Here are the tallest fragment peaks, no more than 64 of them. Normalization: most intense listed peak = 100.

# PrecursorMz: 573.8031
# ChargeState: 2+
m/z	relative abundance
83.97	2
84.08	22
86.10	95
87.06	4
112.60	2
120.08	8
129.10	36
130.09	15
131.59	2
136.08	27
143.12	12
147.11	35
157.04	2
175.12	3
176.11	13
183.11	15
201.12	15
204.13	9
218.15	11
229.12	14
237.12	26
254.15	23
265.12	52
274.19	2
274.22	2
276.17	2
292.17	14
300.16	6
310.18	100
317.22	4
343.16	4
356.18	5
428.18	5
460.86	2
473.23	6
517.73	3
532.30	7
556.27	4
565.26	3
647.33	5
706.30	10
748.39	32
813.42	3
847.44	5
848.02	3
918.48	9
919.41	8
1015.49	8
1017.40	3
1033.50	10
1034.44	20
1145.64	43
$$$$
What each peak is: K-NH3 immonium = 84.08, L/I immonium = 86.10, y1-H2O = 129.10, y1-NH3 = 130.09, y1 = 147.11, a2 = 201.12, y2 = 204.13, b2 = 229.12, b3 = 300.16, y3 = 317.22, y5 = 532.30, y6 = 647.33, y7 = 748.39, y8 = 847.44, y9 = 918.48, y10-H2O = 1015.49, y10 = 1033.50
Assignment: IS(+27.99)AVTDSQLGK
Posterior probability: 0.80
Not ruled out: (+27.99)-ISAVTDSQLGK (0.10)

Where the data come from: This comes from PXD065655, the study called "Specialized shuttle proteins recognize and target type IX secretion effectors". The material is from Flavobacterium johnsoniae. Sample details: strain: CJ1827 (streptomycin-resistant derivative of ATCC 17061); material: cell lysate; medium: Casitone Yeast Extract (CYE); extract: anti-GFP co-immunoprecipitation after DSSO cross-linking. Proteolytic enzyme: trypsin. The spectra were recorded on Q Exactive Plus. The software merged each recognised isotope cluster into one peak at charge 1.